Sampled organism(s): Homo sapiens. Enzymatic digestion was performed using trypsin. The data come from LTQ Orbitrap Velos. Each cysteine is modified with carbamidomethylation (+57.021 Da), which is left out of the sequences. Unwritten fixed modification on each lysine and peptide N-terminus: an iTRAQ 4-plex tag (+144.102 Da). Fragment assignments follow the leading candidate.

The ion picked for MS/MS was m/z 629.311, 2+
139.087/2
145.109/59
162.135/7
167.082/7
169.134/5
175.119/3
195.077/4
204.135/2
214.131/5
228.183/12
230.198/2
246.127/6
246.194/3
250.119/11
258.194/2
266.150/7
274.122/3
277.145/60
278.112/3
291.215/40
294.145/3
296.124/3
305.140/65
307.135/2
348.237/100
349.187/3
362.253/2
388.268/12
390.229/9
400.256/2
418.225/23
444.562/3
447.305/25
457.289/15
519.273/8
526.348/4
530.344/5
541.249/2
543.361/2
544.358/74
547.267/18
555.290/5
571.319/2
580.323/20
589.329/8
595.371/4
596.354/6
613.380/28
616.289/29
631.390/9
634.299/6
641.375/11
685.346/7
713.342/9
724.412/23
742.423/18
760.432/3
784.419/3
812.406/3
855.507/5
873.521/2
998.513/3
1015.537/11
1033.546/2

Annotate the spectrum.
y1 291.215, y2 348.237, y3 447.305, y4 544.358, b1 305.140, b2 418.225, b3 547.267, y4-H2O 526.348, y5-H3PO4 613.380, y6-H3PO4 742.423, y7-H3PO4 855.507, b4-H3PO4 616.289, b5-H3PO4 713.342, b6-H3PO4 812.406, a1 277.145, a2 390.229, a3 519.273, precursor-H3PO4^2 580.323, intact tag 145.109

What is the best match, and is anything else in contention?
CLES[Phospho]PVGK
Certainty: 99%

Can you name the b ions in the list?
b1, b2 and b3.

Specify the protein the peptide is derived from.
Isoform 2 of Casein kinase I isoform alpha (CSNK1A1, P48729-2), residues 153 to 160.

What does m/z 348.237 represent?
At m/z 348.237: y2, corresponding to the last 2 residues (GK), charge 1+.